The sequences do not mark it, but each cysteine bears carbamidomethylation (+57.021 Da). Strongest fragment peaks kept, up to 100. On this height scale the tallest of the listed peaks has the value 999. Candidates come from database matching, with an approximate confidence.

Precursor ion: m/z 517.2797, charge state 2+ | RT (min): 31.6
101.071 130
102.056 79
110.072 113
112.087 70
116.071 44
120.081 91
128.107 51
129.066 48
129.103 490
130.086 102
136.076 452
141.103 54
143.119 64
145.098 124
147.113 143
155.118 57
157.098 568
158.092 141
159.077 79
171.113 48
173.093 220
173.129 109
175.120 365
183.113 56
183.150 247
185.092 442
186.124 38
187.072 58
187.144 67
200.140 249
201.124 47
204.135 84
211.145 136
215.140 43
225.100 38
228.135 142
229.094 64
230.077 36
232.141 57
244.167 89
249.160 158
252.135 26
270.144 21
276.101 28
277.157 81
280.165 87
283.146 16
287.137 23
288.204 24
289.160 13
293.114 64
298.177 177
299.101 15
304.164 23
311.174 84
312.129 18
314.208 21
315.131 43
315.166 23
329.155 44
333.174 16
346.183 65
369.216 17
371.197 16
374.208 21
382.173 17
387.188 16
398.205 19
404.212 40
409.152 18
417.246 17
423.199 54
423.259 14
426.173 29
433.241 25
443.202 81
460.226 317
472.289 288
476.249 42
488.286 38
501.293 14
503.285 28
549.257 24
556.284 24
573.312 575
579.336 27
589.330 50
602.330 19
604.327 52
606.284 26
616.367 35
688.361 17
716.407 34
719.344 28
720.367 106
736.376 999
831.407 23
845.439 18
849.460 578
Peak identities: y1+ +R at 175.120 | y2+ +G at 232.141 | y3+ +N at 346.183 | y4+ +N at 460.226 | y5+ +I at 573.312 | y6+ +Y at 736.376 | y7+ +L at 849.460 | b2+ +SP at 185.092 | b3+ +L at 298.177 | y1-NH3+ at 158.092 | y3-NH3+ at 329.155 | y4-NH3+ at 443.202 | y5-NH3+ at 556.284 | y6-NH3+ at 719.344 | b3-H2O+ at 280.165 | a2+ at 157.098 | int. PL-CO at 183.150 | int. IN-CO at 200.140 | int. PL at 211.145 | int. IN at 228.135 | int. NN at 229.094 | int. LY-CO at 249.160 | int. LY at 277.157 | int. PLY at 374.208 | imm(R-NH3) at 112.087 | imm(Y) at 136.076
First choice: SPLYINNGR
Posterior probability: 99%
Runners-up: none
Mods: none
Share of listed intensity explained: 60%
Backbone bonds with an ion: 7 of 8
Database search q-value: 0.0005
Source protein: Solute-binding protein family 3/N-terminal domain-containing protein (HMPREF9195_01310, A0AA87TET8)
Location: 169-177
Observed mass: 1032.545 Da

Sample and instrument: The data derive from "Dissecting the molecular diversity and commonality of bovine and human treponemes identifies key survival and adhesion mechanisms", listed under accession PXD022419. The sample: organism: Treponema sp. T19; material: cell pellet. The protease here was trypsin. The mass spectrometer used for acquisition was Q Exactive.